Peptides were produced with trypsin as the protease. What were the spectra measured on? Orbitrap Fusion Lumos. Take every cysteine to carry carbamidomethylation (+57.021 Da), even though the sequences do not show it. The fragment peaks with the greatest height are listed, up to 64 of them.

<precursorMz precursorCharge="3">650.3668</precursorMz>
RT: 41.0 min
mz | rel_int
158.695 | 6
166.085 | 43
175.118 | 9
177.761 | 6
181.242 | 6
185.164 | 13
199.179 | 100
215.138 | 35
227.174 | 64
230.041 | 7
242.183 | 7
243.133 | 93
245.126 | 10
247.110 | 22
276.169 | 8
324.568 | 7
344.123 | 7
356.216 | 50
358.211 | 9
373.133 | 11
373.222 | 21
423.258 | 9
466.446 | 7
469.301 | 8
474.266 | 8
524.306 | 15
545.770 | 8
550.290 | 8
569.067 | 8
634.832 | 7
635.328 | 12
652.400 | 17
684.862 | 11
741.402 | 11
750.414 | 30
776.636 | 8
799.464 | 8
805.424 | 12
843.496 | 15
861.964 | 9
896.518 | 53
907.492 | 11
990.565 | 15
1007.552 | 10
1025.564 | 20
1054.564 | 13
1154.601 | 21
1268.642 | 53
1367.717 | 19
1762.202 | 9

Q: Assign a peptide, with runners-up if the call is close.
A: ILIELVNEEPFKTYLK
Estimated probability: 99%

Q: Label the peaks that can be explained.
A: 423.26 -> y3; 524.31 -> y4; 652.40 -> y5; 799.46 -> y6; 896.52 -> y7; 1025.56 -> y8; 1154.60 -> y9; 1268.64 -> y10; 634.83 -> y10²⁺; 1367.72 -> y11; 805.42 -> y13²⁺; 861.96 -> y14²⁺; 227.17 -> b2; 469.30 -> b4; 242.18 -> y2-H2O; 1007.55 -> y8-H2O; 199.18 -> a2; 215.14 -> internal-IE-CO; 243.13 -> internal-IE; 245.13 -> internal-PF; 276.17 -> internal-FK; 356.22 -> internal-LIE; 373.13 -> internal-NEE; 373.22 -> internal-PFK; 474.27 -> internal-PFKT; 750.41 -> internal-PFKTYL

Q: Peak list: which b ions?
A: b2 and b4.

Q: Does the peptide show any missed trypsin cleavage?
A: No cut occurred after K12, so the count is 1.

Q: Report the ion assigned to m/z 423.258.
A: m/z: 423.258 | Ion: y3 | Description: the last 3 residues (YLK), charge 1+

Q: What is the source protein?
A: Trans-aconitate 2-methyltransferase (Fjoh_3939, A5FCX3), residues 142 to 157.